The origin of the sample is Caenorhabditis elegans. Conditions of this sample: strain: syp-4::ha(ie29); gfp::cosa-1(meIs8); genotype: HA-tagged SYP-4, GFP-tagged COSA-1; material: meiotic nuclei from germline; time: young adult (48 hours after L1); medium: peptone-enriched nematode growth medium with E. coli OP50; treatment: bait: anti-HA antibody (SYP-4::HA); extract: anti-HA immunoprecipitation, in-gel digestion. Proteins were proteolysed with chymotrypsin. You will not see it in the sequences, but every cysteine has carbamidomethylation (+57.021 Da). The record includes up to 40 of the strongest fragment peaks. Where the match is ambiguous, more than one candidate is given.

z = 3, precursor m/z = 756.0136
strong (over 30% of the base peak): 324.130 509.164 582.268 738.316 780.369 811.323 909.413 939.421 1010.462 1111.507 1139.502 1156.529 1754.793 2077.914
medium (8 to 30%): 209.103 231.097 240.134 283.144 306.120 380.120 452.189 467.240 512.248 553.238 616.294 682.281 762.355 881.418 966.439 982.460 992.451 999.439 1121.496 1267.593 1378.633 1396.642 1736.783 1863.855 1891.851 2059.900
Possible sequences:
#1 FYRDPTETEKEETGAHADVA (near certain, 99%)
Calculated monoisotopic mass: 2265.0186 Da | Precursor mass error: +0.2 ppm | Explained intensity: 73% | Organism: Caenorhabditis elegans | Observed mass: 2265.019 Da | Specificity: one end was not made by the enzyme | Residues the ladder does not order: F1-R3, P5-T6, E12-A15, A17-D18, V19-A20
Peak annotations: 512.248: y5 | 999.439: y10 | 467.240: b3 +FYR | 582.268: b4 +D | 780.369: b6 +PT | 909.413: b7 +E | 1010.462: b8 +T | 1139.502: b9 +E | 1267.593: b10 +K | 1396.642: b11 +E | 1754.793: b15 | 1891.851: b16 +H | 2077.914: b18 +AD | 762.355: b6-18 | 992.451: b8-18 | 1121.496: b9-18 | 1378.633: b11-18 | 1736.783: b15-18 | 2059.900: b18-18 | 283.144: a2 | 881.418: a7 | 982.460: a8 | 1111.507: a9 | 1863.855: a16 | 209.103: internal-AH | 231.097: internal-TE | 324.130: internal-HAD